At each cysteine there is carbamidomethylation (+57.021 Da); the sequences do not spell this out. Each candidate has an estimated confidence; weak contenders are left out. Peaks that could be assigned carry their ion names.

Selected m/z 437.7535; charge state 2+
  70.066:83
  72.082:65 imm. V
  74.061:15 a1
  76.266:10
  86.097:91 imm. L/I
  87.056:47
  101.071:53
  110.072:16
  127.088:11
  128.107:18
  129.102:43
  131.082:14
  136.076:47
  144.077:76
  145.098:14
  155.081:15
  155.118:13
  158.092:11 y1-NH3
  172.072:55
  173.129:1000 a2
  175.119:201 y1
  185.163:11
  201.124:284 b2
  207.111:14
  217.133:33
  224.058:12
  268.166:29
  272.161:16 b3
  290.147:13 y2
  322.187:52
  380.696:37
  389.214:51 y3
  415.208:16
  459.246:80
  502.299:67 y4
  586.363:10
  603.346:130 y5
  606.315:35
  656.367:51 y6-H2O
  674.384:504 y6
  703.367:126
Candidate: TVATLVDR
Confidence: confident, 99%
Modifications: none | Calculated mass: 873.4920 Da | Precursor mass error: +0.5 ppm | Share of listed intensity explained: 72% | Bond coverage: 6 of 7 | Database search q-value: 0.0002 | Measured neutral mass: 873.492 Da | Specificity: one end was not made by the enzyme | Stretches of unproven order: T1-V2

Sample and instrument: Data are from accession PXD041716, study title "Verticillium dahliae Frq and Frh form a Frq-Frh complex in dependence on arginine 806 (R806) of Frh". The specimen is from Verticillium dahliae JR2. Conditions of this sample: strain: JR2; material: mycelium; medium: simulated xylem medium; time: 2 days; extract: GFP pull-down eluate. Enzyme used for proteolysis: trypsin. Which instrument? Q Exactive HF. These are deconvoluted peaks, so an ion of higher charge, the precursor included, can appear at its 1+ m/z.